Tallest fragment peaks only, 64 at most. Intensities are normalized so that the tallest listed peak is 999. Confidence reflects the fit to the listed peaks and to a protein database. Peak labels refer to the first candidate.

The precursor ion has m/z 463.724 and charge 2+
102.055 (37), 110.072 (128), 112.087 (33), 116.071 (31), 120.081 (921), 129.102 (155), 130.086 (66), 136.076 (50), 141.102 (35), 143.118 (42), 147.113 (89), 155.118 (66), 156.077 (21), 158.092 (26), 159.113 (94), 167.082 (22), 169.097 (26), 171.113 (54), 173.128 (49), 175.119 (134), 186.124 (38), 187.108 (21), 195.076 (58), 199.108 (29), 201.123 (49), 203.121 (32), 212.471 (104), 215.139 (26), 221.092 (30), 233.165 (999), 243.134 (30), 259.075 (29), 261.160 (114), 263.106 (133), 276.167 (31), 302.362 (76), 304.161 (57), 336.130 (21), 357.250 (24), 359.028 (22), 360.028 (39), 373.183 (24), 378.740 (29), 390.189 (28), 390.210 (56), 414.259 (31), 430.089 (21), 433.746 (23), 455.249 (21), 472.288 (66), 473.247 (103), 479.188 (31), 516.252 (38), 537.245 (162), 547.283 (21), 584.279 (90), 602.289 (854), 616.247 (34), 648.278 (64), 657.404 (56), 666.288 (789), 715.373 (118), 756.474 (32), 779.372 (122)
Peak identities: 233.165 = a2; 120.081 = imm(F); 602.289 = y5-CH4SO; 666.288 = y5; 175.119 = y1; 779.372 = y6; 715.373 = y6-CH4SO; 261.160 = b2; 473.247 = y4-CH4SO; 648.278 = y5-H2O; 102.055 = imm(E); 112.087 = imm(R-NH3); 276.167 = y2; 243.134 = internal-IE; 390.189 = y6++; 215.139 = internal-IE-CO; 158.092 = y1-NH3; 373.183 = y3-NH3
Candidate sequences:
- FIEM(ox)NTR, almost certain, 99%
Modified residues: oxidation on M4
Matched intensity: 65%
From protein: Biotin carboxylase (accC, A0A2S6F5U7)
Residues: 286-292

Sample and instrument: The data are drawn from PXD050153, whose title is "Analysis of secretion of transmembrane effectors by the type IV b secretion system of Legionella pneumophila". The sample comes from Legionella pneumophila. Proteolytic enzyme: trypsin. Spectra from Q Exactive, fragmentation method HCD.